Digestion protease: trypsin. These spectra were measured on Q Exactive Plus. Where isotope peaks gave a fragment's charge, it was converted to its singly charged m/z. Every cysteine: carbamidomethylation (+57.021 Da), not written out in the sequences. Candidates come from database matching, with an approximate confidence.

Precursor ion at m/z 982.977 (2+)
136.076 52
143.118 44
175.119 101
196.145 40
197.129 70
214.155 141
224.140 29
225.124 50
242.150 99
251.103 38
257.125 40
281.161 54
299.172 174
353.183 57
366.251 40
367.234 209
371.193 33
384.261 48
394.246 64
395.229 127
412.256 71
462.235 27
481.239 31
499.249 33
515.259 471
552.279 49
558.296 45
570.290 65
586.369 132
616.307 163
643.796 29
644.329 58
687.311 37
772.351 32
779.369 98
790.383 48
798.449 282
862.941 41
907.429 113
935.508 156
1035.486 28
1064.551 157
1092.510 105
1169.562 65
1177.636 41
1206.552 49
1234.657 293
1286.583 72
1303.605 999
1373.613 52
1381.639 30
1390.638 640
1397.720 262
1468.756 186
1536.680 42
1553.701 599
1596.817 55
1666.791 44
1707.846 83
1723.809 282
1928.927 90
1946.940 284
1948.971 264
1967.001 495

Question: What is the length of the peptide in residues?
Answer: 17 residues.

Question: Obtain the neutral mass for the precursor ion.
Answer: 1963.939 Da, found by subtracting 1.00728 from the m/z and multiplying the difference by 2.

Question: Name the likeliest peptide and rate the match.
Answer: QIGIYSPNGQQYTPQDR, 99%

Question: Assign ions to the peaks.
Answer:
ion	m/z
y1 +R	175.119
y4 +PQD	515.259
y5 +T	616.307
y6 +Y	779.369
y7 +Q	907.429
y8 +Q	1035.486
y9 +G	1092.510
y10 +N	1206.552
y11 +P	1303.605
y12 +S	1390.638
y13 +Y	1553.701
y14 +I	1666.791
y15 +G	1723.809
b2 +QI	242.150
b3 +G	299.172
b4 +I	412.256
y11-NH3	1286.583
y11-NH3 2+	643.796
y12-NH3	1373.613
y12-NH3 2+	687.311
y13-NH3	1536.680
b2-H2O	224.140
b2-NH3	225.124
b3-H2O	281.161
b4-H2O	394.246
b4-NH3	395.229
b5-NH3	558.296
b11-NH3	1169.562
a2	214.155
a4	384.261
internal-YS	251.103
internal-QQ	257.125
imm(Y)	136.076